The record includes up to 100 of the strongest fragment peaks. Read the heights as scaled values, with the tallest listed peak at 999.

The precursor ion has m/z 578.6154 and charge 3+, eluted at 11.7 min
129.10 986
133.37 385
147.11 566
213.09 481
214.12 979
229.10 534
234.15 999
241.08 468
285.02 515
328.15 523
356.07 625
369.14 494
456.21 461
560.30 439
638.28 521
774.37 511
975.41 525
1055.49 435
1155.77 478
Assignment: VNNIHTSGHGGQQEQK 90%
Formula: C70H112N26O26; Precursor error: +0.2 ppm; Intensity explained: 40%; Backbone bonds with an ion: 5 of 15; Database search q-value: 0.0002; Protein match: Ribonuclease J (rnj, A0A0H2ZMS9); Position in protein: 361-376; Organism: Streptococcus pneumoniae; Measured neutral mass: 1732.824 Da
Fragment assignments: 147.11 = y1; 774.37 = y7; 456.21 = y8++; 1055.49 = y10; 214.12 = b2; 129.10 = y1-H2O; 560.30 = b5-H2O

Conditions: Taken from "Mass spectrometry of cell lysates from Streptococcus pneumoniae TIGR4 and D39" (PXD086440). Species in the dataset: Streptococcus pneumoniae TIGR4 and Streptococcus pneumoniae D39. Sample details: strain: TIGR4; genotype: wild type; material: cell lysate; extract: size-exclusion fractions 4-5, >10 kDa, SDS-PAGE band. Digestion enzyme: trypsin. Data acquired on Q Exactive HF.